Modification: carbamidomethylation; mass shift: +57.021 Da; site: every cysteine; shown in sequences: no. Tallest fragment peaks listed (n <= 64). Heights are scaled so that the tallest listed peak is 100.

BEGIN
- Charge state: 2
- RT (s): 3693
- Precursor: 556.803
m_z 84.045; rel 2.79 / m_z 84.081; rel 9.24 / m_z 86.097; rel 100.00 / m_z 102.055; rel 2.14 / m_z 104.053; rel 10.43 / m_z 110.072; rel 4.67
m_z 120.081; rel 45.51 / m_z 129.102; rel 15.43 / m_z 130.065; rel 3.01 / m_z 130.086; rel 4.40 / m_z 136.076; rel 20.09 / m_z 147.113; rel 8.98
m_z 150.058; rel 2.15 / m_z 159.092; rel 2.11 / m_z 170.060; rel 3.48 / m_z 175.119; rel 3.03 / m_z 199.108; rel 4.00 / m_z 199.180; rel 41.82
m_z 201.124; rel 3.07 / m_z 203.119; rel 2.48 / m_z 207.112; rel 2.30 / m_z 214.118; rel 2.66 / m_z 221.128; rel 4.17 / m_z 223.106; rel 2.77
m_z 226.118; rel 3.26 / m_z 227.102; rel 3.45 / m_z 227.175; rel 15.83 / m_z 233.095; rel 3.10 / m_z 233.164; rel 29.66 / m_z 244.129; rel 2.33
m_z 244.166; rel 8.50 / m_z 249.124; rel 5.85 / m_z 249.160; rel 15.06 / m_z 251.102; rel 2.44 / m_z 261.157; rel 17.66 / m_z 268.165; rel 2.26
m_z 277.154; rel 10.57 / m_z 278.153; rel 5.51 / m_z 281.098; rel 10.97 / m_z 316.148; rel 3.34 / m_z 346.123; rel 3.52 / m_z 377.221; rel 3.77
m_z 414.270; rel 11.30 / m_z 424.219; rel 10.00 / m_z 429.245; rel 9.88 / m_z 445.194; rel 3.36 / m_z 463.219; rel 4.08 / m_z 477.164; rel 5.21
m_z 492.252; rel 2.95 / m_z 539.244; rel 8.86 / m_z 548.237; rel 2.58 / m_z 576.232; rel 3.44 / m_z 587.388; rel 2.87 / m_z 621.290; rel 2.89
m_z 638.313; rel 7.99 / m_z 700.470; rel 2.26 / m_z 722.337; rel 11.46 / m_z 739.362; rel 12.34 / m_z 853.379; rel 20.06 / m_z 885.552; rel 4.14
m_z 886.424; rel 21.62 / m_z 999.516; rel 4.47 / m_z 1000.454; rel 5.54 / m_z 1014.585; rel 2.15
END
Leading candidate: ILFTVDYNK, 99%
Formula: C53H81N11O15; Calculated mass: 1111.5914 Da; Matched intensity: 63%; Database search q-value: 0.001; Precursor neutral mass: 1111.591 Da; Cleavage: one end was not made by the enzyme
Labelled peaks:
| m/z | ion |
|---|---|
| 84.081 | imm(K-NH3) |
| 86.097 | imm(L/I) |
| 120.081 | imm(F) |
| 129.102 | y1-H2O+ |
| 130.086 | y1-NH3+ |
| 136.076 | imm(Y) |
| 147.113 | y1+ |
| 199.180 | a2+ |
| 201.124 | internal TV |
| 221.128 | internal FT-CO |
| 227.175 | b2+ |
| 244.129 | y2-NH3+ |
| 249.124 | internal FT |
| 261.157 | y2+ |
| 316.148 | internal TVD |
| 424.219 | y3+ |
| 463.219 | internal FTVD |
| 539.244 | y4+ |
| 621.290 | y5-NH3+ |
| 638.313 | y5+ |
| 722.337 | y6-NH3+ |
| 739.362 | y6+ |
| 886.424 | y7+ |
| 999.516 | y8+ |

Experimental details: Species sampled: Segatella baroniae B14. Conditions of this sample: strain: B14; material: cells; medium: M2-B. Cleaved with trypsin. Mass spectrometer Q Exactive HF, fragmentation HCD.